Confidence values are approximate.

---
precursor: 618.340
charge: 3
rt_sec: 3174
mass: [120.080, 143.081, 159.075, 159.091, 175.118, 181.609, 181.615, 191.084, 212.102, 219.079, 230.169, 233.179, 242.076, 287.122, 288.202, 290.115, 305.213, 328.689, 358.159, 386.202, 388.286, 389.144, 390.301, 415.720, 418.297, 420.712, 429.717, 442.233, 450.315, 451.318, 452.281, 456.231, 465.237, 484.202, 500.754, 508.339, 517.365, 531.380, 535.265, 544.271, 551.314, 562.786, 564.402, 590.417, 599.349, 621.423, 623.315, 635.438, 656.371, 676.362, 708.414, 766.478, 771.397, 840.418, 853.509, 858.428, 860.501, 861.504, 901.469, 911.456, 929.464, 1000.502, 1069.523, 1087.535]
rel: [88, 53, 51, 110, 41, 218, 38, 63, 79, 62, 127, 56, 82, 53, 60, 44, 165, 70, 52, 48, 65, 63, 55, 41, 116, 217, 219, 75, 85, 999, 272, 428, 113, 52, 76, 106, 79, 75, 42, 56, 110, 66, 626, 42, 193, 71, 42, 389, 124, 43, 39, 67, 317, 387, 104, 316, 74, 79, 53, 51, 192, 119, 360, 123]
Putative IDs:
1. (tmtpro)-FFGDSAASMAIK(tmtpro): 99%
Modified residues: a TMTpro tag on the N-terminus and a TMTpro tag on K12
Calculated monoisotopic mass: 1852.0050 Da
Bond coverage: 11 of 11
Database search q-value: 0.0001
Ions assigned: 120.08: immonium F; 143.08: internal AA; 159.08: internal SA; 191.08: internal SM-CO; 219.08: internal SM; 290.12: internal ASM; 305.21: cleaved tag; 451.32: y1; 452.28: b1; 564.40: y2; 599.35: b2; 635.44: y3; 656.37: b3; 766.48: y4; 771.40: b4; 840.42: b5-H2O; 853.51: y5; 858.43: b5; 901.47: a6; 911.46: b6-H2O; 929.46: b6; 1000.50: b7; 1069.52: b8-H2O; 1087.54: b8

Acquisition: Organism: Homo sapiens. Recorded for this sample: material: Merkel cell carcinoma cells. Proteins were cut into peptides with trypsin. Instrument: Orbitrap Eclipse; fragmentation: HCD.